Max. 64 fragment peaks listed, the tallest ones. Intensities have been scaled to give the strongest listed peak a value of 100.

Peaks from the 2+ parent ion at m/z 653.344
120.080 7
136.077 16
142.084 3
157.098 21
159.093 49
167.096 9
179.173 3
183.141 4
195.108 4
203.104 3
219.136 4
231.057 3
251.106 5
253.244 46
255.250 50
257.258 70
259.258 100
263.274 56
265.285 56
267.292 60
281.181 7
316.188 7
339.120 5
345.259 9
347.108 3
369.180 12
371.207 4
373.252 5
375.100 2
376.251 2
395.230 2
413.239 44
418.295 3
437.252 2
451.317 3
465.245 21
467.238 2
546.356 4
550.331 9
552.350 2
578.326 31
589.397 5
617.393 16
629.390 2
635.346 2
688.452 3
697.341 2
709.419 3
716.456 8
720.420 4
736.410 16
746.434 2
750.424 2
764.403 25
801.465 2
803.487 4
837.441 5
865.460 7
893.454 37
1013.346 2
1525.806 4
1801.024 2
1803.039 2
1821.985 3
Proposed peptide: (tmtpro)-C(cam)LWEPPSL
How sure: almost certain, 99%
Modified residues: a TMTpro tag on the N-terminus and carbamidomethylation on C1
Monoisotopic mass: 1304.6759 Da
Explained intensity: 28%
Protein: Elongator complex protein 1 (Elp1, G3H9F5)
Residues: 581-588
Precursor neutral mass: 1304.673 Da
Specificity: one end was not made by the enzyme
Residues the ladder does not order: S7-L8
Fragment assignments: 219.136 y2 +SL, 316.188 y3 +P, 413.239 y4 +P, 465.245 b1 +(tmtpro)-C(cam), 578.326 b2 +L, 764.403 b3 +W, 893.454 b4 +E, 395.230 y4-H2O, 437.252 a1, 550.331 a2, 736.410 a3, 865.460 a4, 159.093 imm. W

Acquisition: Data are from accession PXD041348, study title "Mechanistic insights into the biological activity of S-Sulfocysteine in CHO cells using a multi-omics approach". The sample originates from Cricetulus griseus. The sample: run type: fraction series; strain: CHO-K1 GS; material: cells; extract: tryptic peptides, high pH reversed-phase fraction; fraction: fraction 3. Proteolysis: trypsin. Mass spectrometer: timsTOF Pro.